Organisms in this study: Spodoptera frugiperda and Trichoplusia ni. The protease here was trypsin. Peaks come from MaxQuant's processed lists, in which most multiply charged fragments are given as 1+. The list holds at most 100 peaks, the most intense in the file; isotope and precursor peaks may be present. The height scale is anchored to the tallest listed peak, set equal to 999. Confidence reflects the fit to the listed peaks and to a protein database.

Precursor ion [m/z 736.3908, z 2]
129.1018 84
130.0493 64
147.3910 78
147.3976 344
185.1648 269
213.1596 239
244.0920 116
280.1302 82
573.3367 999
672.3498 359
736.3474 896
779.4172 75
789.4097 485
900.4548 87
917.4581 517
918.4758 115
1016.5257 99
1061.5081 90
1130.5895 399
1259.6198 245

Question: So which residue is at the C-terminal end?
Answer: Residue: arginine (R).

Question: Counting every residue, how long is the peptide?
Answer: Length: 13 residues.

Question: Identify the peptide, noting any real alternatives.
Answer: VLENVQTDPTSLR
P(correct): 99%
Lower-ranked matches: nothing close

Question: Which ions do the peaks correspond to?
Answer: 185.1648 -> a2, 213.1596 -> b2, 244.0920 -> internal-EN, 573.3367 -> y5, 789.4097 -> y7, 900.4548 -> y8-NH3, 917.4581 -> y8, 1016.5257 -> y9, 1130.5895 -> y10, 1259.6198 -> y11

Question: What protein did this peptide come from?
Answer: Eukaryotic translation initiation factor 4 gamma 3 isoform X1 (LOC118281452, A0A9R0DKE6, Spodoptera frugiperda), residues 1391 to 1403 (not unique: other genes encoding it, 2).

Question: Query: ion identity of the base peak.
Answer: The peak at m/z 573.3367 is the ion y5, which here means the last 5 residues (PTSLR), charge 1+.